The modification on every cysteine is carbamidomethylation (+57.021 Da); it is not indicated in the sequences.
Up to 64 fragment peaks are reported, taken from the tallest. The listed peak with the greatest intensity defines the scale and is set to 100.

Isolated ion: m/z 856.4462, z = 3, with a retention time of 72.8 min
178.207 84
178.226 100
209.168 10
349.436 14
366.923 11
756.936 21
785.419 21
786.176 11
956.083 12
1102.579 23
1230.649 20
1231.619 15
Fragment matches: 1102.579 = y8, 785.419 = y12²⁺, 1230.649 = y9
Hits:
  ALVGLVNDESPEIQAQCNK(+114.04)VLR (confidence 0.60)
Observed mass: 2566.317 Da

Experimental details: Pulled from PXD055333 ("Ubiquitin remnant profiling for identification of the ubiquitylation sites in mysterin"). The sample comes from Homo sapiens. Digestion was done with trypsin. Spectra were recorded on Orbitrap Fusion Lumos using HCD fragmentation.